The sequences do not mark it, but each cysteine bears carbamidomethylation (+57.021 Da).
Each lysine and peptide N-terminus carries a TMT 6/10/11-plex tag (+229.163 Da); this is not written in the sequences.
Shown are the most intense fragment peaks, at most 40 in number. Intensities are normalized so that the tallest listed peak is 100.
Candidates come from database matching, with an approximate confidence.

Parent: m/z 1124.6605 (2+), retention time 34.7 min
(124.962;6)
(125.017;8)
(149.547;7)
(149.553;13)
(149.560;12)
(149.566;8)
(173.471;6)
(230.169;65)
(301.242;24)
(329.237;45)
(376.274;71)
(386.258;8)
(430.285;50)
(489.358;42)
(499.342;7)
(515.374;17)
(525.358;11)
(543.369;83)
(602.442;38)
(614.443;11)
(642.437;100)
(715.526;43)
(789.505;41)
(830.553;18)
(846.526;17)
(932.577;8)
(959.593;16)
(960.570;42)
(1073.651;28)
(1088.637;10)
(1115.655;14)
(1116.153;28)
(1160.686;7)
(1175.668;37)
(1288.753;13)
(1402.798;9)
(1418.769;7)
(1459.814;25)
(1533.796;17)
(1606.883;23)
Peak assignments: y1 = 376.274, y2 = 489.358, y3 = 602.442, y4 = 715.526, y5 = 830.553, y6 = 959.593, y7 = 1088.637, y8 = 1175.668, y9 = 1288.753, y10 = 1402.798, y11 = 1459.814, y12 = 1606.883, b1 = 329.237, b2 = 430.285, b3 = 543.369, b4 = 642.437, b5 = 789.505, b6 = 846.526, b7 = 960.570, b8 = 1073.651, b9 = 1160.686, b11 = 1418.769, b12 = 1533.796, b3-H2O = 525.358, a1 = 301.242, a3 = 515.374, a4 = 614.443, a7 = 932.577, p-H2O^2 = 1115.655, p-NH3^2 = 1116.153, intact tag = 230.169
Plausible peptides:
#1 VTLVFGNISEEDILLK: 99%
Chemical formula: C98[13C]8H176N20[15N]2O30
Explained intensity: 93%
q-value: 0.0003
Protein match: NADH-cytochrome b5 reductase (CTHT_0060350, G0SF05)
Location: 239-254
Taxon: Chaetomium thermophilum
Observed mass: 2247.306 Da
Order not fixed by the main ion series: none

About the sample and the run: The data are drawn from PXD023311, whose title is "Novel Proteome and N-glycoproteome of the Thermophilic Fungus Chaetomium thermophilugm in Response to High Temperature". The specimen is from Thermochaetoides thermophila. Conditions of this sample: strain: CGMCC 3.17990; material: mycelium; medium: CCM medium; time: 3 days growth; temperature: 30, 50 and 55 °C mixed in one TMT set; fraction: 8. Proteolysis: trypsin. Acquired on Q Exactive Plus with HCD.